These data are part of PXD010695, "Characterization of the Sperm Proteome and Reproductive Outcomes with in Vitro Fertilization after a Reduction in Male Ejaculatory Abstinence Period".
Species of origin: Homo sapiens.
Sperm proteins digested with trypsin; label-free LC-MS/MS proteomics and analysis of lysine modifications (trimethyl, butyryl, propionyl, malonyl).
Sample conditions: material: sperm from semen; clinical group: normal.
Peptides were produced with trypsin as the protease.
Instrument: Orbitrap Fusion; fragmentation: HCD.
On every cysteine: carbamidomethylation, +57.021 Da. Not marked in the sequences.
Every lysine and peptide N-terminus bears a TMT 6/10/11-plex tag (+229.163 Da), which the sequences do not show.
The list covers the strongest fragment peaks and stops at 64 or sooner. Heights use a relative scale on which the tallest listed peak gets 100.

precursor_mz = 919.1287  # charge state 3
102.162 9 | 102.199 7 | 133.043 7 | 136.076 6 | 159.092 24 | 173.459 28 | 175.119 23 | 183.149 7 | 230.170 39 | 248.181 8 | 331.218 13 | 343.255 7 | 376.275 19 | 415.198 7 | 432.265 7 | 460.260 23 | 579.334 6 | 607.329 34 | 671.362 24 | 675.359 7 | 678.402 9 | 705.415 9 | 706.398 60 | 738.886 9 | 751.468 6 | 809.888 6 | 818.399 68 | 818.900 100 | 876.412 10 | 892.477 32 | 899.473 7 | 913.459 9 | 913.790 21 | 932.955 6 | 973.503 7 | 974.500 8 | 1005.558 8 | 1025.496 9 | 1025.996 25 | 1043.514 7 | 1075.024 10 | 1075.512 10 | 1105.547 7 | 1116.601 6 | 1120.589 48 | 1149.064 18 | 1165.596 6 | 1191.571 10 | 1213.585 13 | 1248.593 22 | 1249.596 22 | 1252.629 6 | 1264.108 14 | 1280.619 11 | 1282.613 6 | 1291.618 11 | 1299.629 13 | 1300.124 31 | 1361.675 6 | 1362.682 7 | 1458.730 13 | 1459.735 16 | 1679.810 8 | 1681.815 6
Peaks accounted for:
C(cam) immonium 133.043
Y immonium 136.076
W immonium 159.092
y1 175.119
intact tag 230.170
b1 331.218
internal WLD 415.198
a2 432.265
b2 460.260
a3 579.334
b3 607.329
y5 671.362
a4 678.402
b4 706.398
y13-17^2+ 809.888
y13^2+ 818.399
y13^2+ M+1 818.900
b5 892.477
precursor-17^3+ 913.459
precursor-17^3+ M+1 913.790
y7-17 973.503
y7-17 M+1 974.500
b6 1005.558
y16^2+ 1025.496
y17^2+ 1075.024
b7 1120.589
y9-17 1191.571
y10-17 1248.593
y10-17 M+1 1249.596
a8 1252.629
b8 1280.619
b19-17^2+ 1282.613
y11-17 1361.675
y11-17 M+1 1362.682
y12-17 1458.730
y12-17 M+1 1459.735
ID: TEFVWLDCPLGSMYRPVNWR
Match probability: 99%
Molecular formula: C124[13C]4H188N31[15N]O32S2; Theoretical neutral mass: 2754.3613 Da; Mass error: +1.1 ppm; Bonds covered: 10 of 19; Protein match: Protein FAM187B (FAM187B, Q17R55); Precursor neutral mass: 2754.364 Da; Order not fixed by the main ion series: P9-R15, P16-W19